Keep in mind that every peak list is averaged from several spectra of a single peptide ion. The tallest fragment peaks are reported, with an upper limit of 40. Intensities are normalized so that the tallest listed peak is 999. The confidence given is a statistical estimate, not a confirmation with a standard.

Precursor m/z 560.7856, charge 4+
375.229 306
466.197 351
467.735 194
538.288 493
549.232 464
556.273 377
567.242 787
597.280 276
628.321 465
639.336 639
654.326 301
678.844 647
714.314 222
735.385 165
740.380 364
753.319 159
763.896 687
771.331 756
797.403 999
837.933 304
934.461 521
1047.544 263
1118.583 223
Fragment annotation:
ion	m/z
y3 +LSR	375.229
y4 +Y	538.288
y5 +T	639.336
y6 +T	740.380
y7 +G	797.403
y8 +H	934.461
y8^2	467.735
y9 +L	1047.544
y10 +A	1118.583
y11^2 +H	628.321
y12^2 +T	678.844
y13^2 +L	735.385
y14^2 +G	763.896
b4	466.197
b5 +T	567.242
b6 +F	714.314
b7 +G	771.331
b11^2	597.280
b5-18	549.232
b7-18	753.319
prec-18^4	556.273
Top candidate: HQAETFGLTHALHGTTYLSR, 99%
PTMs: none
Chemical formula: C99H150N30O30
Calculated monoisotopic mass: 2239.1134 Da
Backbone bonds with an ion: 14 of 19
Residues whose order the peaks leave open: H1-E4, L18-R20

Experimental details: The sample derives from Zea mays. Fragmentation = CID.